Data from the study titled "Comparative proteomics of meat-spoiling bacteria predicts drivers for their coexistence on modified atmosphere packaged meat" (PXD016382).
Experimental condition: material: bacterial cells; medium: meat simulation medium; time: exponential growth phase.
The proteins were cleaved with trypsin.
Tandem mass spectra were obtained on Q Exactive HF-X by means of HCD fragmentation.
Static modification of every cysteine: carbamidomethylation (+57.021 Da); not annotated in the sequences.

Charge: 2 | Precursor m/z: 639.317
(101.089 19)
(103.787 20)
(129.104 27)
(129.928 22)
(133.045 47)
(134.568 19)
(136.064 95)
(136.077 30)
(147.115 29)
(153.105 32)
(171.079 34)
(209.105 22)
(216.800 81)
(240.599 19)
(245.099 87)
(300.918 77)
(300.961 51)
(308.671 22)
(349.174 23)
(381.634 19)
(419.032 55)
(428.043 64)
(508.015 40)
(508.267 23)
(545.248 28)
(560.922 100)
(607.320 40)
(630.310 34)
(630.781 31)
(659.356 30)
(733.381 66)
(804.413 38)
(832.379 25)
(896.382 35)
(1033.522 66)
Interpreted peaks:
147.115  y1
349.174  y3
733.381  y7
804.413  y8
1033.522  y10
245.099  b2
545.248  b5
129.104  y1-H2O
508.267  y10-H2O^2
630.310  precursor-H2O^2
Likeliest peptide: PM(ox)TQAPSTVSDK, strong
Mods: oxidation on M2 | Chemical formula: C52H88N14O21S | Monoisotopic mass: 1276.5969 Da | Share of listed intensity explained: 29% | Cleavages seen: 5 of 11 | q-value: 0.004 | From protein: Aspartate--tRNA ligase (aspS, A0A1D2K775) | Precursor neutral mass: 1276.619 Da | Cleavage: one end was not made by the enzyme | Order not fixed by the main ion series: P1-M2, T3-Q4, P6-V9, S10-D11